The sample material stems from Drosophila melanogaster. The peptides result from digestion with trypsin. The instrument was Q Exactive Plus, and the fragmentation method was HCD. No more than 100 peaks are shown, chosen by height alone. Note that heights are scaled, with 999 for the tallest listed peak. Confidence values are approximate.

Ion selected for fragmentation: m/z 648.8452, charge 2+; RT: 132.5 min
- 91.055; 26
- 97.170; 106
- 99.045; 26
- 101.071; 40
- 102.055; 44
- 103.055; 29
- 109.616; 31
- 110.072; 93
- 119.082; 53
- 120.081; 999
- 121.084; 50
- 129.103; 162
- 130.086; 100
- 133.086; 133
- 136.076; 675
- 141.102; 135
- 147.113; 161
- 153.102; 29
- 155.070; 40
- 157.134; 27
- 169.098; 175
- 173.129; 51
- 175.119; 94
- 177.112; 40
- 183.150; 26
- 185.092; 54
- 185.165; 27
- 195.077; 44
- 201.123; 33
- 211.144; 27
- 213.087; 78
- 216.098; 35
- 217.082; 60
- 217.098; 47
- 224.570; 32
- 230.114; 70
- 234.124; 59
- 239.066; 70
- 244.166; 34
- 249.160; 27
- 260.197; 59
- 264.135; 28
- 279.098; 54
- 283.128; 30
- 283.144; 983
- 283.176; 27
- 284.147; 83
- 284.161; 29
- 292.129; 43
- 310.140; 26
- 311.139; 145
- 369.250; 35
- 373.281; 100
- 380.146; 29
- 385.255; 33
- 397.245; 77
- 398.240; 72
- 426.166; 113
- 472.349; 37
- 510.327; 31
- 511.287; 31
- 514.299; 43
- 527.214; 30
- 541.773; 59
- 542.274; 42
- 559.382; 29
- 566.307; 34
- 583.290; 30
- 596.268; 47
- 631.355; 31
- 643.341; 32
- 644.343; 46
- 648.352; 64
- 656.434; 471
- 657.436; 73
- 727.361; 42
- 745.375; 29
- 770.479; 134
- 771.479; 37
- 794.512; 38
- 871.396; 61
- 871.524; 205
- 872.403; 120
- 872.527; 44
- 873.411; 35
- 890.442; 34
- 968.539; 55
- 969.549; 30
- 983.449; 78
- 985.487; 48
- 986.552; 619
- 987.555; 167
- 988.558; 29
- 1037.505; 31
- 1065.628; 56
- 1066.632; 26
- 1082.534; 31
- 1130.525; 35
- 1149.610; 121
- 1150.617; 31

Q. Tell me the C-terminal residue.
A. Lysine, written K.

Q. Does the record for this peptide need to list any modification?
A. None to report.

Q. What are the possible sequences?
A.
1) FYDTNPSVLIK, probability 0.99

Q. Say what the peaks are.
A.
mz,ion
120.08,F immonium
121.08,F immonium iso1
129.10,y1-H2O
130.09,y1-NH3
136.08,Y immonium
147.11,y1
185.09,int. PS
216.10,int. TN
217.08,int. DT
260.20,y2
279.10,int. YD
283.14,a2
284.15,a2 iso1
284.16,int. PSV
311.14,b2
373.28,y3
380.15,int. YDT
397.25,int. PSVL
426.17,b3
472.35,y4
510.33,int. PSVLI
527.21,b4
559.38,y5
566.31,y10-H2O^2
656.43,y6
657.44,y6 iso1
770.48,y7
771.48,y7 iso1
871.52,y8
872.53,y8 iso1
968.54,y9-H2O
969.55,y9-H2O iso1
986.55,y9
987.56,y9 iso1
988.56,y9 iso2
1149.61,y10
1150.62,y10 iso1

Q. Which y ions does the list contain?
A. y1, y2, y3, y4, y5, y6, y7, y8, y9 and y10.